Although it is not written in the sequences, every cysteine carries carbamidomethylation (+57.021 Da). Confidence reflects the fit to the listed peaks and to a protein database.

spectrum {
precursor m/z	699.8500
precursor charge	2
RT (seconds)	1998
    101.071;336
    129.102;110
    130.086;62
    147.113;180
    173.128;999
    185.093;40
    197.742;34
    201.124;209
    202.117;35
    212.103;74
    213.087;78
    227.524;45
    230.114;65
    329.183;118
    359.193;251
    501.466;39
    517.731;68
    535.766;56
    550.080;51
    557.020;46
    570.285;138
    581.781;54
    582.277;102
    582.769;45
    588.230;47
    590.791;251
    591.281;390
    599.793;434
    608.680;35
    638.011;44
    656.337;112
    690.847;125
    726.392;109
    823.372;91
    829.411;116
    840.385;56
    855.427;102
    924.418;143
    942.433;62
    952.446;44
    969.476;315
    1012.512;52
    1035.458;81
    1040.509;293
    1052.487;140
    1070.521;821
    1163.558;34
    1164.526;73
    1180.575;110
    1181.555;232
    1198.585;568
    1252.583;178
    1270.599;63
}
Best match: SIQTNERPNPDK
Confidence: very strong
Runners-up: none found
PTMs: none
Elemental formula: C57H95N19O22
Calculated mass: 1397.6899 Da
Error: -3.2 ppm
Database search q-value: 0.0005
Protein match: Probable 2-methylcitrate dehydratase (PDH1, Q12428)
Location: 28-39
Order not fixed by the main ion series: P8-N9, P10-D11
Peak identities: 147.11 (y1), 359.19 (y3), 570.29 (y5), 726.39 (y6), 855.43 (y7), 969.48 (y8), 1070.52 (y9), 535.77 (y9(2+)), 1198.59 (y10), 599.79 (y10(2+)), 656.34 (y11(2+)), 201.12 (b2), 329.18 (b3), 829.41 (b7), 1040.51 (b9), 1252.58 (b11), 129.10 (y1-18), 130.09 (y1-17), 952.45 (y8-17), 1180.58 (y10-18), 1181.56 (y10-17), 590.79 (y10-18(2+)), 591.28 (y10-17(2+)), 173.13 (a2), 1012.51 (a9), 690.85 (precursor-18(2+)), 185.09 (internal PD-28), 212.10 (internal PN), 213.09 (internal PD), 230.11 (internal QT), 101.07 (imm. Q)

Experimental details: This sample is of Saccharomyces cerevisiae origin. Sample details: material: mitochondria. The peptides come from proteins digested with trypsin. Source instrument: Orbitrap Exploris 480.